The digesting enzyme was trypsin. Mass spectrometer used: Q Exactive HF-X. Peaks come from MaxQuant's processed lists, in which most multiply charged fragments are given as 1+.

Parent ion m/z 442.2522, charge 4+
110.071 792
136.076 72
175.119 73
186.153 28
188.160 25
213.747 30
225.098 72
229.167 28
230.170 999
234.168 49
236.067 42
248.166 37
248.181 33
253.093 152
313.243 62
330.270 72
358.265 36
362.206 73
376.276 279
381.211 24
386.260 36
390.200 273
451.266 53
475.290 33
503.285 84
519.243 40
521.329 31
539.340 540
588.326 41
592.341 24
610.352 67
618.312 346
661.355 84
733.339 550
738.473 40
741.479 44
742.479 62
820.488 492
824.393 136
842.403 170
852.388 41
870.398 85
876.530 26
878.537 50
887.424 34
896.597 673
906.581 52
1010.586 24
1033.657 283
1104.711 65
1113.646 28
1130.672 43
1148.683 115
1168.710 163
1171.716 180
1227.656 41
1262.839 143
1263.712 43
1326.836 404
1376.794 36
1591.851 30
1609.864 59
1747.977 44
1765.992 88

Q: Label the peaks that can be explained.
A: 376.276 -> y1 +K[TMT6plex] | 539.340 -> y2 +Y | 896.597 -> y3 +K[TMT6plex] | 1033.657 -> y4 +H | 1148.683 -> y5 +D | 1263.712 -> y6 +D | 1376.794 -> y7 +L | 390.200 -> b1 +[TMT6plex]-C[Carbamidomethyl] | 503.285 -> b2 +L | 618.312 -> b3 +D | 733.339 -> b4 +D | 870.398 -> b5 +H | 1227.656 -> b6 +K[TMT6plex] | 358.265 -> y1-H2O | 521.329 -> y2-H2O | 1130.672 -> y5-H2O | 852.388 -> b5-H2O | 362.206 -> a1 | 475.290 -> a2 | 842.403 -> a5 | 1765.992 -> prec | 225.098 -> DH-CO internal | 253.093 -> DH internal | 610.352 -> DHK[TMT6plex] internal | 110.071 -> Imm-H | 136.076 -> Imm-Y | 230.170 -> intact tag

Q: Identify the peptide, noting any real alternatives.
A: [TMT6plex]-C[Carbamidomethyl]LDDHK[TMT6plex]YK[TMT6plex], probability 99%